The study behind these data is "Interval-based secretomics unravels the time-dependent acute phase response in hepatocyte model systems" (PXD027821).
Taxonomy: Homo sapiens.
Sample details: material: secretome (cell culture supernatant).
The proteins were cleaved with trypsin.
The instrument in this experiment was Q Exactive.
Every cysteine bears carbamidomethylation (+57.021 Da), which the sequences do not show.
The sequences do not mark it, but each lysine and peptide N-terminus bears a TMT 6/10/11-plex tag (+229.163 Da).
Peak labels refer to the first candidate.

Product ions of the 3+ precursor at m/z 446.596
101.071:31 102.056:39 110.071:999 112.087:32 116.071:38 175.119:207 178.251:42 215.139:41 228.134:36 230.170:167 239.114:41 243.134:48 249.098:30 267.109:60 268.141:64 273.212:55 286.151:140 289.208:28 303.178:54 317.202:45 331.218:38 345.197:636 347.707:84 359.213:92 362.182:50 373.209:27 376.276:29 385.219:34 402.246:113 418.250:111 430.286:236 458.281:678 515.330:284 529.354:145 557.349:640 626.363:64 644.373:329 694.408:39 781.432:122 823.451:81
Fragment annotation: 110.071 Imm-H | 458.281 b2 | 557.349 b3 | 345.197 b1 | 644.373 y5 | 515.330 y4 | 430.286 a2 | 175.119 y1 | 230.170 intact tag | 529.354 a3 | 286.151 y2-NH3 | 781.432 y6 | 402.246 y3 | 347.707 b4^2+ | 823.451 b5 | 626.363 y5-H2O | 267.109 HE internal | 303.178 y2 | 243.134 EL internal | 317.202 a1 | 239.114 HE-CO internal | 215.139 EL-CO internal | 694.408 b4 | 102.056 Imm-E | 228.134 VQ internal | 385.219 y3-NH3 | 112.087 Imm-R-NH3 | 101.071 Imm-Q | 249.098 HE-H2O internal
Leading candidate: DLVHELVQR (99%)
PTMs: only the fixed ones | Elemental formula: C56[13C]4H101N16[15N]O17 | Calculated mass: 1336.7666 Da | Share of listed intensity explained: 90% | Backbone bonds with an ion: 8 of 8 | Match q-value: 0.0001 | Precursor neutral mass: 1336.766 Da | Residues whose order the peaks leave open: none